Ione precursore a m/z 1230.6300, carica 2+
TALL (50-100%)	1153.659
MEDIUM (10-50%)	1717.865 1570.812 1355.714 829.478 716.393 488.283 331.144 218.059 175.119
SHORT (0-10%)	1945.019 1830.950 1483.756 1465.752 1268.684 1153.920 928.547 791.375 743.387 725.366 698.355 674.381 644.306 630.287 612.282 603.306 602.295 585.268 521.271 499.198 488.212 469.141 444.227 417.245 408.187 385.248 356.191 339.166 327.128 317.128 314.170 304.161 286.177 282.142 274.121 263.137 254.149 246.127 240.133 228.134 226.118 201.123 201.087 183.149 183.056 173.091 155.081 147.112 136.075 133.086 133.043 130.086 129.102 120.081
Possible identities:
- EAVGC(+57.02)LLFSQSDPQVILDALER [0.99]
Molecular formula: C107H174N28O36S; Calculated mass: 2459.2366 Da; Explained intensity: 83%; Bonds covered: 16 of 21; Measured neutral mass: 2459.245 Da; Residues whose order the peaks leave open: E1-A2, V3-L6, P13-Q14
Fragment matches:
* 120.081 = F immonium
* 133.043 = C(cam) immonium
* 173.091 = a2
* 175.119 = y1
* 201.087 = b2
* 218.059 = GC(+57.02) internal
* 226.118 = PQ internal
* 228.134 = QV internal
* 246.127 = C(+57.02)L-CO internal
* 274.121 = C(+57.02)L internal
* 282.142 = b3-H2O
* 304.161 = y2
* 314.170 = ALE internal
* 317.128 = VGC(+57.02) internal
* 331.144 = GC(+57.02)L internal
* 339.166 = b4-H2O
* 417.245 = y3
* 444.227 = GC(+57.02)LL internal
* 488.283 = y4
* 499.198 = b5-H2O
* 602.295 = a6
* 603.306 = y5
* 612.282 = b6-H2O
* 630.287 = b6
* 716.393 = y6
* 725.366 = b7-H2O
* 829.478 = y7
* 928.547 = y8
* 1153.659 = y10
* 1268.684 = y11
* 1355.714 = y12
* 1465.752 = y13-H2O
* 1483.756 = y13
* 1570.812 = y14
* 1717.865 = y15
* 1830.950 = y16

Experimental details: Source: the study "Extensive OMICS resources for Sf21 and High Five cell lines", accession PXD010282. Species in the dataset: Spodoptera frugiperda and Trichoplusia ni. The sample: strain: Sf21; material: cells; extract: tryptic peptides, high pH reversed-phase prefractionated; method: MaxQuant Andromeda peak list, HCD FTMS. Protein cleavage by trypsin. Where isotope peaks gave a fragment's charge, it was converted to its singly charged m/z.